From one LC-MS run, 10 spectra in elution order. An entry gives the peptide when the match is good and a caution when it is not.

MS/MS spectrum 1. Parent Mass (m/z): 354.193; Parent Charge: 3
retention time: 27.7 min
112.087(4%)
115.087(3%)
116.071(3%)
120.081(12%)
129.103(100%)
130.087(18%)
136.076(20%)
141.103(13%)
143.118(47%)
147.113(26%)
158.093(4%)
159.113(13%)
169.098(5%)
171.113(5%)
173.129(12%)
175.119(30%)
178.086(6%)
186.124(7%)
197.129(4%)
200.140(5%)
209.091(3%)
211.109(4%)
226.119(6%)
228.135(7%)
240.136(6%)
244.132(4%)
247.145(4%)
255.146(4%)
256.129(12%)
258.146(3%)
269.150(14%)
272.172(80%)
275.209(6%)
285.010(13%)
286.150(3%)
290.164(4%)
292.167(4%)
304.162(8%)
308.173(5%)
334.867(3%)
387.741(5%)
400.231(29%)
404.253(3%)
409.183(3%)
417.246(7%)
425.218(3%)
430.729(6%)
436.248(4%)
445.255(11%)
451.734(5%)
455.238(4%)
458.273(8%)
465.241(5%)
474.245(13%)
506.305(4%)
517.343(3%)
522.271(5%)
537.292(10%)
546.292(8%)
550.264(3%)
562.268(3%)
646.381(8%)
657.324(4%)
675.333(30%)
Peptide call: LSK(+57.02)EEIER, probability 90%
PTMs: carbamidomethylation on K3 | Formula: C44H77N13O17 | Backbone bonds with an ion: 7 of 7 | Order not fixed by the main ion series: none
Peaks accounted for: {"112.087": "immonium R-NH3", "158.093": "y1-NH3+", "173.129": "a2+", "175.119": "y1+", "258.146": "b4++", "286.150": "y2-H2O+", "304.162": "y2+", "417.246": "y3+", "430.729": "y6++", "465.241": "y7-H2O++", "474.245": "y7++", "546.292": "y4+", "657.324": "y5-H2O+", "675.333": "y5+"}

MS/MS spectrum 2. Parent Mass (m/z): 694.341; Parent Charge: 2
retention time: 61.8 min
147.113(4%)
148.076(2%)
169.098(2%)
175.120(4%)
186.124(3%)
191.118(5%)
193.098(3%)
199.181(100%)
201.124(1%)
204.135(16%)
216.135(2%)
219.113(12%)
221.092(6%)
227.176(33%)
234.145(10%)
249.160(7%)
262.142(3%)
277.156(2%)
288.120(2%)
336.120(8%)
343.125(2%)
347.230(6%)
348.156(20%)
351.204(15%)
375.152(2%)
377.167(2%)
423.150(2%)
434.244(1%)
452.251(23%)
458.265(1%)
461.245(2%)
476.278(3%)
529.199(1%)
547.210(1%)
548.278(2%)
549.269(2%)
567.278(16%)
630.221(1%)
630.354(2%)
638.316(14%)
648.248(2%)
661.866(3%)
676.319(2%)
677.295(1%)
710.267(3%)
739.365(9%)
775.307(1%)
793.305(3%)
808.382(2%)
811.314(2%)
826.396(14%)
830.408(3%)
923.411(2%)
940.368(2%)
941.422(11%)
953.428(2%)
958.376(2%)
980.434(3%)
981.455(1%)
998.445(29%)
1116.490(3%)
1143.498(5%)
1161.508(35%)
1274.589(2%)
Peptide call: no confident match

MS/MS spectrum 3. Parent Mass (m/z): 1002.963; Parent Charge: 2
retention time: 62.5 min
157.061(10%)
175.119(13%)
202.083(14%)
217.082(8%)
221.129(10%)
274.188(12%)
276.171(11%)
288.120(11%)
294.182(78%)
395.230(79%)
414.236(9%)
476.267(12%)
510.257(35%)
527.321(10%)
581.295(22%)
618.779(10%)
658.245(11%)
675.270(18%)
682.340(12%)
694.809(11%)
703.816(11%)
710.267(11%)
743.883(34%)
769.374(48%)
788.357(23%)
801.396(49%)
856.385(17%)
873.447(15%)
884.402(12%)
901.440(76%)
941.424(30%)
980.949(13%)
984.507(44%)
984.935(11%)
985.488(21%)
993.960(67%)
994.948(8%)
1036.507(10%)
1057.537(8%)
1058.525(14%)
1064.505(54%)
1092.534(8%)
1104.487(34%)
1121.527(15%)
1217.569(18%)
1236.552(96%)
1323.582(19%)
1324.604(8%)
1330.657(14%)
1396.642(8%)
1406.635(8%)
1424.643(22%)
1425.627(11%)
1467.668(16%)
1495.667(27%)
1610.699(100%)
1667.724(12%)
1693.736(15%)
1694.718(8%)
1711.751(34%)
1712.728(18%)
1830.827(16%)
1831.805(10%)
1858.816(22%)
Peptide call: (+57.02)-GSSDDRIIYGDSTADTFK, probability 60%; or something else, probability 40%
Peaks accounted for: {"202.083": "b2+", "217.082": "DT internal", "276.171": "y2-H2O+", "288.120": "TAD internal", "294.182": "y2+", "395.230": "y3+", "510.257": "y4+", "581.295": "y5+", "618.779": "b11++", "658.245": "b6-NH3+", "675.270": "b6+", "682.340": "y6+", "703.816": "b13-H2O++", "743.883": "y13++", "769.374": "y7+", "788.357": "b7+", "801.396": "y14++", "873.447": "a8+", "884.402": "y8+", "901.440": "b8+", "941.424": "y9+", "993.960": "parent-H2O++", "1036.507": "a9+", "1064.505": "b9+", "1104.487": "y10+", "1121.527": "b10+", "1217.569": "y11+", "1236.552": "b11+", "1323.582": "b12+", "1330.657": "y12+", "1396.642": "a13+", "1406.635": "b13-H2O+", "1424.643": "b13+", "1467.668": "a14+", "1495.667": "b14+", "1610.699": "b15+", "1693.736": "b16-H2O+", "1694.718": "b16-NH3+", "1711.751": "b16+", "1830.827": "a17+", "1858.816": "b17+"}

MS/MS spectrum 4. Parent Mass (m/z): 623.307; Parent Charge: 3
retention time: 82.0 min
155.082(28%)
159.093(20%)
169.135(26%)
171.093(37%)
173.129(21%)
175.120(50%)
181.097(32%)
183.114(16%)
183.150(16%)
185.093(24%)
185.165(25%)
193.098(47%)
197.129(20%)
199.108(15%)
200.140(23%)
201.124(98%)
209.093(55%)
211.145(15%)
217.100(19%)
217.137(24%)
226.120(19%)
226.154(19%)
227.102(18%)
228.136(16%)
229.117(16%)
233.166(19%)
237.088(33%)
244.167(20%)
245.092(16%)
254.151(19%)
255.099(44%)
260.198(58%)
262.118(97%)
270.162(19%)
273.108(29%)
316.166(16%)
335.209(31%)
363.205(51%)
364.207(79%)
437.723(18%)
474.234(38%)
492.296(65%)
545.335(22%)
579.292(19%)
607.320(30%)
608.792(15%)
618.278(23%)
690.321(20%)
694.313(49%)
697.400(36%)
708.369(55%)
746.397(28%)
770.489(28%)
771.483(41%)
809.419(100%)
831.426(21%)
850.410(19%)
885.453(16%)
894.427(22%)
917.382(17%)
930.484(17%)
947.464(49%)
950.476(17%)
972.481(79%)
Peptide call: no reliable match

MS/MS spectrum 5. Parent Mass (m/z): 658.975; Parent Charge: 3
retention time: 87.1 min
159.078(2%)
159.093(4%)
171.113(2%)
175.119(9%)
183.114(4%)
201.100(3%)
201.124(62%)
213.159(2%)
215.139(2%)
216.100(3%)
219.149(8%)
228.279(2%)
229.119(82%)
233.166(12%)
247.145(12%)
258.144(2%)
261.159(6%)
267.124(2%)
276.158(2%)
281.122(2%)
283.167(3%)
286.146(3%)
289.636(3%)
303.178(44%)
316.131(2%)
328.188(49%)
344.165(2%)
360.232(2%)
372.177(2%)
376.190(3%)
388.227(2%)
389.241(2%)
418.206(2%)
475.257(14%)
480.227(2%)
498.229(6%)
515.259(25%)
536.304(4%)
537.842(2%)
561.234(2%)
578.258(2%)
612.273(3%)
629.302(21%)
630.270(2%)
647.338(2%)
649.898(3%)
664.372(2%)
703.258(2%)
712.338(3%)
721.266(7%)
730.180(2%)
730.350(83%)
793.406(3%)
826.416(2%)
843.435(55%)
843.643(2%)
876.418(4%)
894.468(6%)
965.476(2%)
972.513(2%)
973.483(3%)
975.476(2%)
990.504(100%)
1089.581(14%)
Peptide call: LGDM(+15.99)QC(+57.02)LSSATEQFLEK as its M+2 isotope, probability 90%
PTMs: oxidation on M4 and carbamidomethylation on C6 | Formula: C82H133N21O31S2 | Backbone bonds with an ion: 10 of 16 | Order not fixed by the main ion series: L1-G2, D3-Q5, L7-S9, E16-K17
Peaks accounted for: {"171.113": "b2+", "258.144": "a3+", "276.158": "y2+", "389.241": "y3+", "536.304": "y4+", "561.234": "b5+", "647.338": "y5-NH3+", "664.372": "y5+", "703.258": "b6-H2O+", "721.266": "b6+", "793.406": "y6+", "894.468": "y7+", "965.476": "y8+"}

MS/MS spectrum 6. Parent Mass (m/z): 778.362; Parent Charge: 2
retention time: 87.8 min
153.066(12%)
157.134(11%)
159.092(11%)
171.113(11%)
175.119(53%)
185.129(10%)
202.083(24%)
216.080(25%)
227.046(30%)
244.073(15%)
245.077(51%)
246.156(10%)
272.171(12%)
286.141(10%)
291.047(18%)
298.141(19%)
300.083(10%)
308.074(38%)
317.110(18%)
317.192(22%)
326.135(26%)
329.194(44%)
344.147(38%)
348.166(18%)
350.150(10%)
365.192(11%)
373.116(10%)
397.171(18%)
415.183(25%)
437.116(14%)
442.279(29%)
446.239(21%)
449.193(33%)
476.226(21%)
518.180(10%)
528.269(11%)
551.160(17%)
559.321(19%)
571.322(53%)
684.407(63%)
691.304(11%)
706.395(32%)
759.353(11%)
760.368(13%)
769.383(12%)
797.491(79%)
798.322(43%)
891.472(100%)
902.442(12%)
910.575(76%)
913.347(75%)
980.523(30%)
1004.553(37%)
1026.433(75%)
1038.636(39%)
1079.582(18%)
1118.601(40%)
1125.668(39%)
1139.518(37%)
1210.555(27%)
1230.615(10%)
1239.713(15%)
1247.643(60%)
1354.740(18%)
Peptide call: C(+57.02)M(+15.99)ENINAFLEAAR as its M+1 isotope, probability 99%
PTMs: carbamidomethylation on C1 and oxidation on M2 | Formula: C64H103N19O22S2 | Backbone bonds with an ion: 10 of 12 | Order not fixed by the main ion series: C1-M2, N6-A7
Peaks accounted for: {"175.119": "y1+", "246.156": "y2+", "308.074": "b2+", "317.192": "y3+", "373.116": "b3-CH4SO+", "437.116": "b3+", "446.239": "y4+", "551.160": "b4+", "559.321": "y5+", "706.395": "y6+", "891.472": "y8+", "1004.553": "y9+", "1118.601": "y10+", "1230.615": "y11-NH3+", "1247.643": "y11+"}

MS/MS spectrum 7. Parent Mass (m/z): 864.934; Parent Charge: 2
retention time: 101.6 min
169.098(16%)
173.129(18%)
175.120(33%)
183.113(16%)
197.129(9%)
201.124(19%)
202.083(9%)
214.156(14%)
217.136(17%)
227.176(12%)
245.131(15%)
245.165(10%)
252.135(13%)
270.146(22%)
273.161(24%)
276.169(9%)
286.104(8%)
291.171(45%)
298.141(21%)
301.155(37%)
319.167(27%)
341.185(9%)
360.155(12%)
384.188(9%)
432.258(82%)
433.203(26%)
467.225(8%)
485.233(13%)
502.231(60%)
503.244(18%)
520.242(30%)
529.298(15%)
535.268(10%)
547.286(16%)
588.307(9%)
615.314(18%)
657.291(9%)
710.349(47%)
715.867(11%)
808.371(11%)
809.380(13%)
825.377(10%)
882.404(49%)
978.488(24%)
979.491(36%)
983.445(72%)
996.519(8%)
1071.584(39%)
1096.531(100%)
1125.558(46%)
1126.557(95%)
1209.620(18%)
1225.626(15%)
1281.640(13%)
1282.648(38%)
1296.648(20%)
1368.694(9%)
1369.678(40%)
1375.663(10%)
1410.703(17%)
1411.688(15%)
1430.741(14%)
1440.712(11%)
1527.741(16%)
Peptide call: VTSASGVFLGSWMQTR as its M+2 isotope, probability 99%
PTMs: none | Formula: C76H119N21O23S | Backbone bonds with an ion: 10 of 15 | Order not fixed by the main ion series: V1-T2, S3-A4, L9-G10, S11-W12, M13-Q14
Peaks accounted for: {"173.129": "a2+", "175.120": "y1+", "183.113": "b2-H2O+", "201.124": "b2+", "270.146": "b3-H2O+", "276.169": "y2+", "341.185": "b4-H2O+", "485.233": "b6-H2O+", "503.244": "b6+", "535.268": "y4+", "808.371": "y6+", "809.380": "y6+ M+1", "978.488": "y8+", "979.491": "y8+ M+1", "1125.558": "y9+", "1126.557": "y9+ M+1", "1281.640": "y11+", "1282.648": "y11+ M+1", "1368.694": "y12+"}

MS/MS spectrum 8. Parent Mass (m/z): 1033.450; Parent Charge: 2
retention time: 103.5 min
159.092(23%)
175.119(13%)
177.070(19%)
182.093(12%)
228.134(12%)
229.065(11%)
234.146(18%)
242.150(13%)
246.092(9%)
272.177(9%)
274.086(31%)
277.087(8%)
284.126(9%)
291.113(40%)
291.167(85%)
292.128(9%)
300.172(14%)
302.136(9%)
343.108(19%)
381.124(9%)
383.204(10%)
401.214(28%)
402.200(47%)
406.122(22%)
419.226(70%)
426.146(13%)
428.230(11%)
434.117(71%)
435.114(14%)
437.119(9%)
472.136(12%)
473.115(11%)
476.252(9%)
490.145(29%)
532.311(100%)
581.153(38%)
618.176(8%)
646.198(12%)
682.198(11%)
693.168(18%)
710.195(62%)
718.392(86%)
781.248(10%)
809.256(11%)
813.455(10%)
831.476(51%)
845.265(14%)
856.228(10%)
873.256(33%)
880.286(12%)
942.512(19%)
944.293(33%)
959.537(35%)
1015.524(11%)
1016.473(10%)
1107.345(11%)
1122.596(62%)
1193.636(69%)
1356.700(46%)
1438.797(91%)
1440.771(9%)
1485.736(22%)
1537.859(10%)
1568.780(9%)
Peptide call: (+27.99)-MNC(+57.02)M(+15.99)EYAYQLWLQGSK, probability 85%; or something else, probability 15%
PTMs: formylation on the N-terminus, carbamidomethylation on C3 and oxidation on M4 | Formula: C90H132N22O28S3 | Backbone bonds with an ion: 13 of 15 | Order not fixed by the main ion series: M1-N2, S15-K16
Peaks accounted for: {"159.092": "immonium W", "234.146": "y2+", "242.150": "QL internal", "246.092": "a2+", "272.177": "LW-CO internal", "274.086": "b2+", "277.087": "M(+15.99)E internal", "291.167": "y3+", "292.128": "YQ internal", "300.172": "LW internal", "401.214": "y4-H2O+", "402.200": "y4-NH3+", "406.122": "a3+", "419.226": "y4+", "428.230": "QLW internal", "434.117": "b3+", "437.119": "C(+57.02)M(+15.99)E internal", "476.252": "AYQL internal", "532.311": "y5+", "581.153": "b4+", "646.198": "b5-CH4SO+", "682.198": "a5+", "693.168": "b5-NH3+", "710.195": "b5+", "718.392": "y6+", "809.256": "b6-CH4SO+", "813.455": "y7-H2O+", "831.476": "y7+", "845.265": "a6+", "856.228": "b6-NH3+", "873.256": "b6+", "942.512": "y8-NH3+", "944.293": "b7+", "959.537": "y8+", "1122.596": "y9+", "1193.636": "y10+", "1356.700": "y11+", "1485.736": "y12+", "1568.780": "y13-CH4SO+"}

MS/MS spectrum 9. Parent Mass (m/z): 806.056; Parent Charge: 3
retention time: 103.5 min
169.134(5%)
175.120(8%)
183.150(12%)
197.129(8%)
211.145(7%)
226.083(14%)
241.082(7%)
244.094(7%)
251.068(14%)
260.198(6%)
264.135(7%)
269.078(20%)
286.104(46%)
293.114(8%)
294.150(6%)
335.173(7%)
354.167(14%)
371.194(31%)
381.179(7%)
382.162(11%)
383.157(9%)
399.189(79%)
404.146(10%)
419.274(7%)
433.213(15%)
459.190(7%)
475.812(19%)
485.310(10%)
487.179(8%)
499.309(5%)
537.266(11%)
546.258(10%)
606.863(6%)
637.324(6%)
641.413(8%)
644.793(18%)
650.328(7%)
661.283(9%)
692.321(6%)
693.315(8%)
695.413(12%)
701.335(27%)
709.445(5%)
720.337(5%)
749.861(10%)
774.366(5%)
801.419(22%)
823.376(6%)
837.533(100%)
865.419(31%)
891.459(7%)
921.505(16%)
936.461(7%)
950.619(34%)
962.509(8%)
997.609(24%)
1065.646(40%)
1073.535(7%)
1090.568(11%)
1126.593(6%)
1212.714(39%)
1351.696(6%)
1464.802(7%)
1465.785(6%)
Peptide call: (+42.01)-NSNEFVIFKEDSVPMTEIM(+15.99)K, probability 35%; or something else, probability 65%
Peaks accounted for: {"226.083": "b2-H2O+", "244.094": "b2+", "294.150": "y2+", "433.213": "y7++", "487.179": "b4+", "637.324": "y5+", "801.419": "y7-CH4SO+", "865.419": "y7+"}

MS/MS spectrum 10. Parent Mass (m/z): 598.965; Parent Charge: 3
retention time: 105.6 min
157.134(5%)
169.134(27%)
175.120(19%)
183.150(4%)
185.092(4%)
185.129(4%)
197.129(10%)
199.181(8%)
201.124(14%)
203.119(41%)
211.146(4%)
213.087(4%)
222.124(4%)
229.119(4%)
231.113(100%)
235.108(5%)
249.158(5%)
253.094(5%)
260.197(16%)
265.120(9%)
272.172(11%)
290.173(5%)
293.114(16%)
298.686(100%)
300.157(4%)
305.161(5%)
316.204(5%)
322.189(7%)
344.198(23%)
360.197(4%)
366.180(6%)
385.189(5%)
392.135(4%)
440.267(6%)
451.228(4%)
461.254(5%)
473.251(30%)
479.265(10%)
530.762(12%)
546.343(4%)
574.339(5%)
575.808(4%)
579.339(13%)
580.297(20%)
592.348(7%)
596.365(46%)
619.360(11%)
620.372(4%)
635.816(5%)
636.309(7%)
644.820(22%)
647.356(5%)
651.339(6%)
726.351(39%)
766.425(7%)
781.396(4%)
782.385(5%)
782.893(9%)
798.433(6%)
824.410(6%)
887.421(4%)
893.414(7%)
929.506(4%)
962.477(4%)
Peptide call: (+26.02)-FGLYEVDFSDPARPR, probability 80%; or something else, probability 20%
Peaks accounted for: {"175.120": "y1+", "185.092": "DP-CO internal", "201.124": "EV-CO internal", "203.119": "a2+", "213.087": "DP internal", "229.119": "EV internal", "231.113": "b2+", "235.108": "FS internal", "265.120": "YE-CO internal", "272.172": "y2+", "290.173": "y5-NH3++", "293.114": "YE internal", "298.686": "y5++", "316.204": "a3+", "344.198": "b3+", "473.251": "y8++", "530.762": "y9++", "579.339": "y5-NH3+", "580.297": "y10++", "596.365": "y5+", "635.816": "y11-H2O++", "636.309": "b5+", "644.820": "y11++", "726.351": "y12++", "781.396": "y7-NH3+", "782.893": "y13++"}

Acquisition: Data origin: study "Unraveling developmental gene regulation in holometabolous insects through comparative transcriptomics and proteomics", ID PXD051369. This sample is of Bombyx mori origin. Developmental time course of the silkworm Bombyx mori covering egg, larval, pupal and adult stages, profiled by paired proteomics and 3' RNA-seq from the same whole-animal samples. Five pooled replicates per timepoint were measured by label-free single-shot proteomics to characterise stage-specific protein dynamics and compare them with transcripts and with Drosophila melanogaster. Sample conditions: material: whole animal; time: pupa, day 3 post-pupation; stage: pupa. The digest was prepared with trypsin. Instrument = Orbitrap Exploris 480; fragmentation = HCD.